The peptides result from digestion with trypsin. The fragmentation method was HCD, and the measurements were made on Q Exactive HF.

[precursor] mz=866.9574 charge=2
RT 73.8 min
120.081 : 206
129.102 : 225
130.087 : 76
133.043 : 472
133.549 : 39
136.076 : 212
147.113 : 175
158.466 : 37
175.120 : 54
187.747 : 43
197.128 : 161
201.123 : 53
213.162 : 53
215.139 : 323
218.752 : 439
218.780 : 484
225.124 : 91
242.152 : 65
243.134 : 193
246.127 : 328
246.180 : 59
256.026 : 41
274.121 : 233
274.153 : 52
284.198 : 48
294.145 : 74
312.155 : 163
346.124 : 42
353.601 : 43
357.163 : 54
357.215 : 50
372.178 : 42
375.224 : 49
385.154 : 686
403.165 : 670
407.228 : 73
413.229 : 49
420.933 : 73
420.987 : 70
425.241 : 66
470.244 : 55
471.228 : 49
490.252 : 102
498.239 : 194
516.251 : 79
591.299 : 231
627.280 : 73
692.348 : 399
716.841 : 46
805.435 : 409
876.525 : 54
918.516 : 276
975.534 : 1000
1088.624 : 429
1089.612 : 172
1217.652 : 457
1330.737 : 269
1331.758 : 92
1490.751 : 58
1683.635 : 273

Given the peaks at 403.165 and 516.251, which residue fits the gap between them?
The match is leucine or isoleucine (L/I): gap 113.086, residue mass 113.084.

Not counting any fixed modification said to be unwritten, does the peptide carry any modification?
Yes, record carbamidomethylation on C3.

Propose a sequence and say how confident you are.
ELC[+57.0215]IELGLITTDEVK
Reliability: 99%
Lower-ranked matches: none in contention

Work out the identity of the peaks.
147.113 y1+; 246.180 y2+; 375.224 y3+; 490.252 y4+; 591.299 y5+; 692.348 y6+; 805.435 y7+; 918.516 y8+; 975.534 y9+; 1088.624 y10+; 1217.652 y11+; 1330.737 y12+; 243.134 b2+; 403.165 b3+; 516.251 b4+; 129.102 y1-H2O+; 130.087 y1-NH3+; 357.215 y3-H2O+; 225.124 b2-H2O+; 385.154 b3-H2O+; 498.239 b4-H2O+; 627.280 b5-H2O+; 215.139 a2+; 246.127 LC[+57.0215]-CO internal; 274.121 LC[+57.0215] internal; 284.198 LGL internal; 346.124 TDE internal; 133.043 imm(C(cam))

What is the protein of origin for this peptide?
Pyruvate dehydrogenase E1 component subunit alpha (Pdha1, Q7KVX1), residues 369 to 383.

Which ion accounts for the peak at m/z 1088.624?
The ion y10+ accounts for m/z 1088.624: the last 10 residues (LGLITTDEVK), charge 1+.